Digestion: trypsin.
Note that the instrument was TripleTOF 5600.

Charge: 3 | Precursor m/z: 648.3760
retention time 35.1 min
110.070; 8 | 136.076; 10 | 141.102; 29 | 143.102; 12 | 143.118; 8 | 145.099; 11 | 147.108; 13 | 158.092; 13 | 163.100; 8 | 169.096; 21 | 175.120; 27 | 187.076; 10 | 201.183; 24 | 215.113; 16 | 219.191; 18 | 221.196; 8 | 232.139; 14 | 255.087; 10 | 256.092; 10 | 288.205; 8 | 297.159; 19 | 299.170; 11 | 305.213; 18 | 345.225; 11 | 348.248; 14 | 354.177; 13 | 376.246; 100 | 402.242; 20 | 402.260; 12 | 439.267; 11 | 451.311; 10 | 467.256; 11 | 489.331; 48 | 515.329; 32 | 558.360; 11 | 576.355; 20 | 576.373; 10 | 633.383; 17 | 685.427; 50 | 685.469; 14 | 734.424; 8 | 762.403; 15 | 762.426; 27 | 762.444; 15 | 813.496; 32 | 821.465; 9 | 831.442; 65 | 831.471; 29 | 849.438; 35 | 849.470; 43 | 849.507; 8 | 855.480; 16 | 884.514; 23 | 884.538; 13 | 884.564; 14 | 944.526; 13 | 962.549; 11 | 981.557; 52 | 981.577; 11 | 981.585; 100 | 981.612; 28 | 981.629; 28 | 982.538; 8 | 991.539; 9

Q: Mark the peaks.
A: 141.102 (int(PA-28)) | 158.092 (y1-17) | 169.096 (int(PA)) | 175.120 (y1) | 215.113 (y2-17) | 232.139 (y2) | 299.170 (int(QGL)) | 305.213 (whole tag) | 345.225 (y3) | 348.248 (a1) | 354.177 (int(PAQG)) | 376.246 (b1) | 402.242 (y4) | 489.331 (b2) | 515.329 (y5) | 558.360 (b3-18) | 576.373 (b3) | 633.383 (b4) | 685.427 (y7) | 762.426 (b5) | 813.496 (y8) | 821.465 (a6) | 831.442 (b6-18) | 849.470 (b6) | 884.538 (y9) | 944.526 (b7-18) | 962.549 (b7) | 981.585 (y10)

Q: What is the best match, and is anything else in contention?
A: (itraq8)-AISGESIPAQGLLGLGR (0.99)

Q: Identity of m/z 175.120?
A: The signal at m/z 175.120 is annotated y1: the last residue (R), charge 1+.